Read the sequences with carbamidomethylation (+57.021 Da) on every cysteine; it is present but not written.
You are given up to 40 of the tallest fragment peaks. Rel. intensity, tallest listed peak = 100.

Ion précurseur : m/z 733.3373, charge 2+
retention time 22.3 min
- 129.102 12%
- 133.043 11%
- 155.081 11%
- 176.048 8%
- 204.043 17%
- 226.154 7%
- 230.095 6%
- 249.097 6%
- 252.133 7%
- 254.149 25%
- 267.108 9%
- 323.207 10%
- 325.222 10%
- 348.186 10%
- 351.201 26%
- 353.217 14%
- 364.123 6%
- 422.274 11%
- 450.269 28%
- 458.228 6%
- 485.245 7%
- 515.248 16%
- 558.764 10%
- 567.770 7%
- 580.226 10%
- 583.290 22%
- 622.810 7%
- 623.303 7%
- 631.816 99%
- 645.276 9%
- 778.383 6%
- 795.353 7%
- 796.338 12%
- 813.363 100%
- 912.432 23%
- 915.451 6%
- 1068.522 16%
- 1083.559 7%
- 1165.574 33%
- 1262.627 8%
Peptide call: [+43.0058]-CPPGVVPACHNSK (0.99)
Chemical formula: C60H96N20O19S2
Calculated mass: 1464.6602 Da
Precursor mass error: -0.1 ppm
Explained intensity: 81%
Backbone bonds with an ion: 8 of 12
Taxon: Homo sapiens
Measured neutral mass: 1464.660 Da
Order not fixed by the main ion series: G4-V5, P7-A8, N11-K13
Fragment ions: 348.186 y3; 485.245 y4; 645.276 y5; 813.363 y7; 912.432 y8; 1068.522 y10; 1165.574 y11; 583.290 y11 2+; 1262.627 y12; 631.816 y12 2+; 204.043 b1; 129.102 y1-H2O; 795.353 y7-H2O; 796.338 y7-NH3; 622.810 y12-H2O 2+; 623.303 y12-NH3 2+; 176.048 a1; 155.081 internal-PG; 252.133 internal-PPG; 254.149 internal-PGV; 351.201 internal-PPGV; 353.217 internal-PGVV; 450.269 internal-PPGVV; 580.226 internal-PACHN; 133.043 immonium C(cam)

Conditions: The sample analysed here came from Homo sapiens. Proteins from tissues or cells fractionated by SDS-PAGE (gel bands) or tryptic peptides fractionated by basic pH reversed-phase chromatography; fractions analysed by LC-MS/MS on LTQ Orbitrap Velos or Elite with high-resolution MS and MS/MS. Experimental condition: clinical group: histologically normal; time: fetal; material: testis; extract: basic reversed-phase peptide fractionation; method: basic reversed-phase fractionation, LTQ Orbitrap Elite; fraction: 27. enzyme=trypsin. Dissociation method: HCD.